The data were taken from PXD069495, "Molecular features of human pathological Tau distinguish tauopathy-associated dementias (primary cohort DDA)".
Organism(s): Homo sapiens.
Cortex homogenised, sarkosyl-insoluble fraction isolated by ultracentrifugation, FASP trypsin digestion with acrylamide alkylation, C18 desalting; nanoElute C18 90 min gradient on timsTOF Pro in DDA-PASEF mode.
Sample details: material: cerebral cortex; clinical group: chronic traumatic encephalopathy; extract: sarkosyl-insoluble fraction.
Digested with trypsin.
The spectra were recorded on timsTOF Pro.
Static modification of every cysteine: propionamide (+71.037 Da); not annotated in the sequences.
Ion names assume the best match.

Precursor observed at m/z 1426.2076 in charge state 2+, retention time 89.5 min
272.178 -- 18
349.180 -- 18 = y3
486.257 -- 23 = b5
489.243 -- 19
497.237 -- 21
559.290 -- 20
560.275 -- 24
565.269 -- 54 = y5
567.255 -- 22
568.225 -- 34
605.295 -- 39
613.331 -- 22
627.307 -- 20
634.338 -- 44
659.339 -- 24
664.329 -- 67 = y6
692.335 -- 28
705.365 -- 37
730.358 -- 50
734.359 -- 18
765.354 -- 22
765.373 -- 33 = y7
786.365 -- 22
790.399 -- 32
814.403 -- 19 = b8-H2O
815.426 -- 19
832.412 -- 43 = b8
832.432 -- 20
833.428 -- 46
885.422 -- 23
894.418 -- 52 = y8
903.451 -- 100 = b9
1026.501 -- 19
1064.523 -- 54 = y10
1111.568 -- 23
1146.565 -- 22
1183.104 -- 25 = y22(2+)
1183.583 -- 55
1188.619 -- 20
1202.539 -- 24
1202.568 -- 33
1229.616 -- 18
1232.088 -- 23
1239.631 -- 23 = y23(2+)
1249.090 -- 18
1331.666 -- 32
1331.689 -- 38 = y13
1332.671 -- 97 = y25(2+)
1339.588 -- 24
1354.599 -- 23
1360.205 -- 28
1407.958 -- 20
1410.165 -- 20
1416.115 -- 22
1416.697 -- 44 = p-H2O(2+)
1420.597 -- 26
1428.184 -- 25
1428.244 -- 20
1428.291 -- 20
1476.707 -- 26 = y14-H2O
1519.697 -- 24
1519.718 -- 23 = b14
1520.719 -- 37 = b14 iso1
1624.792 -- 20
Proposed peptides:
1) VSGELFAQAPVEQYPGIAVETVTDSSR via the M+1 peak 0.45
2) VSGELFAQAPVEQ(deam)YPGIAVETVTDSSR 0.35
3) none of these 0.20
The extra dalton could be deamidation or an isotope peak.
Measured neutral mass: 2850.401 Da (M+1 peak)